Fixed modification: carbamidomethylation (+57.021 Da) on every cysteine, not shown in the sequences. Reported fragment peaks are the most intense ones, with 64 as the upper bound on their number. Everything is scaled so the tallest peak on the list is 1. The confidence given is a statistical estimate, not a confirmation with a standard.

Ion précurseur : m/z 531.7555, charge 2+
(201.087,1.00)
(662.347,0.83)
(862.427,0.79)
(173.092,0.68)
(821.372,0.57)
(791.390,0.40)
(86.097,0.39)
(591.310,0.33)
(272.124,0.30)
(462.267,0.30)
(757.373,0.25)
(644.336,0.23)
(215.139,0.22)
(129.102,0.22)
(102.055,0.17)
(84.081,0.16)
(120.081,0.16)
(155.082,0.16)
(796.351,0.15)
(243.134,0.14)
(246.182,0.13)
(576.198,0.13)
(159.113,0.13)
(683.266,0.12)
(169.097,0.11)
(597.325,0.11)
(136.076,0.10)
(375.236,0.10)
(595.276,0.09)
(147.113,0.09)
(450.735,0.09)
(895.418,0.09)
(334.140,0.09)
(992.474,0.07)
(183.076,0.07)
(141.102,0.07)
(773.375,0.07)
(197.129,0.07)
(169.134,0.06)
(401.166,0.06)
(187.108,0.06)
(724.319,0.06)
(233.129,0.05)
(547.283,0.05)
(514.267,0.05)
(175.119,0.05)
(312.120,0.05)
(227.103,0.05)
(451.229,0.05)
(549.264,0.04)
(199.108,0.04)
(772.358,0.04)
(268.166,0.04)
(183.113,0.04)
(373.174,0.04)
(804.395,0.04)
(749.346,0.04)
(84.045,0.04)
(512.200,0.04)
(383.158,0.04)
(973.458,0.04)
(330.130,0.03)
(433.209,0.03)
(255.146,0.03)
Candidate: AEAEAESSRI, 99%
Modifications: none
Elemental formula: C42H71N13O19
Mass error: -2.3 ppm
Bond coverage: 6 of 9
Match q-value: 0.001
Protein: Uncharacterized protein (NCAV_0134, A0A2K5ANW8)
Location: 75-84
Species: Candidatus Nitrosocaldus
Specificity: one end was not made by the enzyme
Order taken from the database: A1-E2, S8-I10
Peaks accounted for:
84.045  Imm-E-H2O
86.097  Imm-L/I
102.055  Imm-E
173.092  a2
183.076  b2-H2O
201.087  b2
272.124  b3
312.120  internal EAE-H2O
330.130  internal EAE
373.174  a4
375.236  y3
383.158  b4-H2O
401.166  b4
462.267  y4
591.310  y5
644.336  y6-H2O
662.347  y6
773.375  y7-H2O
791.390  y7
862.427  y8
973.458  y9-H2O

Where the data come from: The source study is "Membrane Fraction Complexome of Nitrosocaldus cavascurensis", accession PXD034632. The sample was obtained from Candidatus Nitrosocaldus cavascurensis. Digestion: trypsin. Instrument = Q Exactive HF. The peak lists were processed by MaxQuant, which moves fragments of known charge to their 1+ m/z.